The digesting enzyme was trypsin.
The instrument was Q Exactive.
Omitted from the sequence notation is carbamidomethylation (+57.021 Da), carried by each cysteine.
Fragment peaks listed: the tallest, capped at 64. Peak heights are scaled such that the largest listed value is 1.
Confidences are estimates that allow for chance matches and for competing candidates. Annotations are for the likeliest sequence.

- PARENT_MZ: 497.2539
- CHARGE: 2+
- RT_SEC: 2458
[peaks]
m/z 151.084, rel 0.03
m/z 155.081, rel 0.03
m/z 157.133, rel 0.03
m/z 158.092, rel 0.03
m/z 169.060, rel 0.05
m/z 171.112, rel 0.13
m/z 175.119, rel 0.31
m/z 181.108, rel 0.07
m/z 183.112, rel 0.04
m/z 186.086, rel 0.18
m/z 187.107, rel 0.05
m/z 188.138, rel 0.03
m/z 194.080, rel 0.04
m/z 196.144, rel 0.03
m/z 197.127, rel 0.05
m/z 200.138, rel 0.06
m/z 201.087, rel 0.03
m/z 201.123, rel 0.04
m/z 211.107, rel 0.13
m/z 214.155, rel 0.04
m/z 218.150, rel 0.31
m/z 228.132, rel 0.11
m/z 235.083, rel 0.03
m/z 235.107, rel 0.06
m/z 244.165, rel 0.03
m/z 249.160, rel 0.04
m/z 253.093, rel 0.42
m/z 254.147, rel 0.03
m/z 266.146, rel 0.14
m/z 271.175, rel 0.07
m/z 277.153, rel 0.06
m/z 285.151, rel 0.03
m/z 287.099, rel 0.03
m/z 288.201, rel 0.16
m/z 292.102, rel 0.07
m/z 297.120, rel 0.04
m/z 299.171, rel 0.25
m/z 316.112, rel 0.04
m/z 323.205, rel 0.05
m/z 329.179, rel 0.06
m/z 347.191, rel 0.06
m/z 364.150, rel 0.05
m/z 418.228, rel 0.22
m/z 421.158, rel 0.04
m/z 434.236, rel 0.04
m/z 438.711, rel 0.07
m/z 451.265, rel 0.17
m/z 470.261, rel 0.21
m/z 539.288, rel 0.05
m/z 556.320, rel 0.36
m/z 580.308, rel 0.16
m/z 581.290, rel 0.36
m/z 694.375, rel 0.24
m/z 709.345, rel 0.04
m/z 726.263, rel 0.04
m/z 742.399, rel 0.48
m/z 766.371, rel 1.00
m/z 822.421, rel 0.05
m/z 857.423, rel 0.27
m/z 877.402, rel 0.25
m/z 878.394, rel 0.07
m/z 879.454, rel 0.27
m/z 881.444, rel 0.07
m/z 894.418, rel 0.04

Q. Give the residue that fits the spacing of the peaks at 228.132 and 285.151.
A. The gap comes to 57.019. The residue that fits is glycine (G), residue mass 57.021.

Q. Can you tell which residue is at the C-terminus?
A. R (arginine).

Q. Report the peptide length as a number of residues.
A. Residues: 8.

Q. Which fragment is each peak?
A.
y1 +R	175.12
y2 +L	288.20
y3 +Y	451.27
y4 +E	580.31
y5 +E	709.35
y6 +G	766.37
y7 +Q	894.42
b2 +VQ	228.13
b3 +G	285.15
y1-17	158.09
y2-17	271.18
y3-17	434.24
y7-17	877.40
y7-18^2+	438.71
b2-17	211.11
a2	200.14
int. GEE	316.11

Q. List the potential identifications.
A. VQGEEYLR, near certain

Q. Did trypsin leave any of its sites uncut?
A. Zero.

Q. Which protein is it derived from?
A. NAD-dependent epimerase/dehydratase (NSPZN2_10139, A0ABM8QCR7, Nitrospira defluvii), residues 159 to 166 (shared; other genes: 1).

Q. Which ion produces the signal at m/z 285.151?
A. That peak, m/z 285.151, is b3: the first 3 residues (VQG), charge 1+.

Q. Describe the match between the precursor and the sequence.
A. m/z calculated: 497.2536. Resulting error: +0.5 ppm.